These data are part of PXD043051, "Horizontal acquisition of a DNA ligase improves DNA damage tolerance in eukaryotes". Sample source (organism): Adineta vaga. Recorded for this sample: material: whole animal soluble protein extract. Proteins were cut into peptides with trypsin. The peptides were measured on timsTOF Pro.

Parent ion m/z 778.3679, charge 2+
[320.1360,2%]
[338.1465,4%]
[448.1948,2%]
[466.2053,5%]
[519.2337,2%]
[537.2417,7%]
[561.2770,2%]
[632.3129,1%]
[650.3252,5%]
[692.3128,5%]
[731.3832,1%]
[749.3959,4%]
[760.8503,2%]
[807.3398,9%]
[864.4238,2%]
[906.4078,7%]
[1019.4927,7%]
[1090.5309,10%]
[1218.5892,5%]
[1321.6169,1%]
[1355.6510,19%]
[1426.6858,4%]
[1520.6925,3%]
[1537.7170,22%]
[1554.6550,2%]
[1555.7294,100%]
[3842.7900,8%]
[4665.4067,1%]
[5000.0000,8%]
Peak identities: y5 561.28 | y6 +M 692.31 | y7 +D 807.34 | y8 +V 906.41 | y9 +L 1019.49 | y10 +A 1090.53 | y11 +Q 1218.59 | y12 +H 1355.65 | y13 +A 1426.69 | b3 +EAH 338.15 | b4 +Q 466.21 | b5 +A 537.24 | b6 +L 650.33 | b7 +V 749.40 | b8 +D 864.42 | b3-H2O 320.14 | b4-H2O 448.19 | b5-H2O 519.23 | b6-H2O 632.31 | b7-H2O 731.38 | precursor 1555.73
Candidates, best first:
  EAHQALVDMQSGNR, 99%
Elemental formula: C62H102N22O23S | Theoretical neutral mass: 1554.7209 Da | Intensity explained: 81% | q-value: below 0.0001 | Order not fixed by the main ion series: Q10-R14